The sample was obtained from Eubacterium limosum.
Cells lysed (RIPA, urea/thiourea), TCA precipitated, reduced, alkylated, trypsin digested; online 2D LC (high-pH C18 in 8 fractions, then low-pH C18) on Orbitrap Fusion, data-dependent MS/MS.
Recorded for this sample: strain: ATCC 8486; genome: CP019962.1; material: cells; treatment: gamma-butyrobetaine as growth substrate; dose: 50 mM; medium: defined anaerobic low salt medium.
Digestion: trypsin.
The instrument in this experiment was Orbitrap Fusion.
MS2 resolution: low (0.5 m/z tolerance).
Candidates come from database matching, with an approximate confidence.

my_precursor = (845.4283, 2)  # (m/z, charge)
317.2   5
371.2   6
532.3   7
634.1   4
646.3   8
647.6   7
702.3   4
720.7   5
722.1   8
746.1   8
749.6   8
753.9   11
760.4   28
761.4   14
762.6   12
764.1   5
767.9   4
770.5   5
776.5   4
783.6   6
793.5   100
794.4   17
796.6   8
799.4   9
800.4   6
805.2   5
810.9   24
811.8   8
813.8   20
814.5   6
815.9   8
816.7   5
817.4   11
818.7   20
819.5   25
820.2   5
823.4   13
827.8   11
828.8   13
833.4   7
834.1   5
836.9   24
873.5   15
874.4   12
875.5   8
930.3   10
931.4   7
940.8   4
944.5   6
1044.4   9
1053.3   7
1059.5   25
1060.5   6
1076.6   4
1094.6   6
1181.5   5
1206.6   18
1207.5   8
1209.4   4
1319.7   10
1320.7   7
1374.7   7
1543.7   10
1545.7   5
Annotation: y3 (317.2), b4 (371.2), y6 (532.3), y7 (646.3), b7 (746.1), y8 (760.4), y8 M+1 (761.4), b8-H2O (799.4), b8-H2O M+1 (800.4), b8 (817.4), y9 (873.5), b9 (930.3), b9 M+1 (931.4), y10 (944.5), b10 (1044.4), y11 (1059.5), y11 M+1 (1060.5), y12 (1206.6), y12 M+1 (1207.5), y13 (1319.7), y13 M+1 (1320.7), b16 (1543.7)
Candidate: LAGEIM[Oxidation]DALNNSGAAVK (prob. 0.99)
Modified residues: oxidation on M6 | Elemental formula: C70H120N20O26S | Calculated mass: 1688.8403 Da | Bond coverage: 10 of 16 | Observed mass: 1688.842 Da | Stretches of unproven order: L1-E4, S12-A14, A15-V16